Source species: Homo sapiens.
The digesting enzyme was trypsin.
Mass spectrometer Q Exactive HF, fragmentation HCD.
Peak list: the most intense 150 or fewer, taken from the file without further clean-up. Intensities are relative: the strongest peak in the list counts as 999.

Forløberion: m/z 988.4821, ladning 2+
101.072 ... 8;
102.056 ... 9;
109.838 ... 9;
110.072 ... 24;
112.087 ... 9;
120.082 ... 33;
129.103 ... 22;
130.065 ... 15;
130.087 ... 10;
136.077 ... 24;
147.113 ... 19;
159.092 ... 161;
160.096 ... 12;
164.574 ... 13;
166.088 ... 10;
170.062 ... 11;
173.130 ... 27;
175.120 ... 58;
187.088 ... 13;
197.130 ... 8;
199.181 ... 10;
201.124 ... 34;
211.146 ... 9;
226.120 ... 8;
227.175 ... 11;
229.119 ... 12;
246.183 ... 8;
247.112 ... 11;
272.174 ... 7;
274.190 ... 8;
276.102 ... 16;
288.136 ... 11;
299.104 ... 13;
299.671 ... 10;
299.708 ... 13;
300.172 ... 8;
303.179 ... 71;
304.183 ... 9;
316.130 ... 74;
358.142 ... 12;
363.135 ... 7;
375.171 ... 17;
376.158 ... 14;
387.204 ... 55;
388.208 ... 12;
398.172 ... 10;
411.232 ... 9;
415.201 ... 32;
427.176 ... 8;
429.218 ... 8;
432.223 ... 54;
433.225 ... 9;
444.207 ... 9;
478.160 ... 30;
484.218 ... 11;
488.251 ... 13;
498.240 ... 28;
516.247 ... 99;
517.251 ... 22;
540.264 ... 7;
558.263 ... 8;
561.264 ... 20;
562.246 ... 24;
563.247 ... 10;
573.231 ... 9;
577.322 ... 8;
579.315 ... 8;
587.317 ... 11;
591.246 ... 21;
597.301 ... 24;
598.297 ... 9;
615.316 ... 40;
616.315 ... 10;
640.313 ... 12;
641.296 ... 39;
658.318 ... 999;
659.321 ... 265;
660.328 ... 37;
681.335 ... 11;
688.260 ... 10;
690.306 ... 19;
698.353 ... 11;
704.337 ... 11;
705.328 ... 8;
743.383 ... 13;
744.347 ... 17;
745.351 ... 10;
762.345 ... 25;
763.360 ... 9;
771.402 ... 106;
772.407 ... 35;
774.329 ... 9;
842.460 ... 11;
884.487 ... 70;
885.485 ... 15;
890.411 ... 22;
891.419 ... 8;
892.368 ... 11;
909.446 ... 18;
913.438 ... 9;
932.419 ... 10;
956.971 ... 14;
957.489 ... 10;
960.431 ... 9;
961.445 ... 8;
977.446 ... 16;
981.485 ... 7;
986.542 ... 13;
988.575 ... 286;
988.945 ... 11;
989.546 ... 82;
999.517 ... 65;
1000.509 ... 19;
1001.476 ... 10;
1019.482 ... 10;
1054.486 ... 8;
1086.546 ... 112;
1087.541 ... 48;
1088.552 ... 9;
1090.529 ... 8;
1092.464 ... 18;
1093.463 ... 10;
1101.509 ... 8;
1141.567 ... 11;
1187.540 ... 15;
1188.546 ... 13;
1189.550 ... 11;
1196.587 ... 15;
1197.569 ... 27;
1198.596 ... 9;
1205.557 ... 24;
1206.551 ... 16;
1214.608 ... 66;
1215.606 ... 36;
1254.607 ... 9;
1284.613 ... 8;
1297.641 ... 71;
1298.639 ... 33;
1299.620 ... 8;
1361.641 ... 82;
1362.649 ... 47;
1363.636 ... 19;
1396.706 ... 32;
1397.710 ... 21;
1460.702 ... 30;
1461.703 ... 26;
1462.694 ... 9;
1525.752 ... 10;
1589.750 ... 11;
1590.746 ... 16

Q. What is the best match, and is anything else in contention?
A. SLWEVM[Oxidation]QSDLIPEEQR - 0.99

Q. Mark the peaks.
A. 175.12 y1 | 303.18 y2 | 432.22 y3 | 561.26 y4 | 658.32 y5 | 771.40 y6 | 884.49 y7 | 999.52 y8 | 1086.55 y9 | 1214.61 y10 | 1361.64 y11 | 1460.70 y12 | 1589.75 y13 | 201.12 b2 | 387.20 b3 | 516.25 b4 | 615.32 b5 | 890.41 b7 | 977.45 b8 | 1092.46 b9 | 1205.56 b10 | 640.31 y5-H2O | 641.30 y5-NH3 | 1196.59 y10-H2O | 1197.57 y10-NH3 | 1297.64 y11-CH4SO | 1396.71 y12-CH4SO | 1525.75 y13-CH4SO | 498.24 b4-H2O | 597.30 b5-H2O | 698.35 b6-CH4SO | 744.35 b6-H2O | 1187.54 b10-H2O | 173.13 a2 | 488.25 a4 | 199.18 int LI-CO | 211.15 int IP | 227.18 int LI | 229.12 int EV | 247.11 int VM[Oxidation] | 272.17 int LW-CO | 276.10 int M[Oxidation]Q | 288.14 int WE-CO | 300.17 int LW | 316.13 int WE | 358.14 int EVM[Oxidation]-H2O | 363.14 int M[Oxidation]QS | 375.17 int VM[Oxidation]Q | 376.16 int EVM[Oxidation] | 415.20 int WEV | 429.22 int LWE | 444.21 int QSDL | 478.16 int M[Oxidation]QSD | 101.07 imm(Q) | 102.06 imm(E) | 112.09 imm(R-NH3) | 159.09 imm(W) | 160.10 imm(W) iso1 | 304.18 y2 iso1 | 388.21 b3 iso1 | 433.23 y3 iso1 | 517.25 b4 iso1 | 616.32 b5 iso1 | 659.32 y5 iso1 | 660.33 y5 iso2 | 745.35 b6-H2O iso1 | 772.41 y6 iso1 | 885.49 y7 iso1 | 891.42 b7 iso1 | 1087.54 y9 iso1 | 1088.55 y9 iso2 | 1093.46 b9 iso1 | 1188.55 b10-H2O iso1 | 1189.55 b10-H2O iso2 | 1206.55 b10 iso1 | 1215.61 y10 iso1 | 1298.64 y11-CH4SO iso1 | 1362.65 y11 iso1 | 1397.71 y12-CH4SO iso1 | 1461.70 y12 iso1 | 1462.69 y12 iso2 | 1590.75 y13 iso1

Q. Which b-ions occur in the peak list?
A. b2, b3, b4, b5, b7, b8, b9 and b10.

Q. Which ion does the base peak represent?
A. At m/z 658.318 the ion is y5, which denotes the last 5 residues (PEEQR), charge 1+.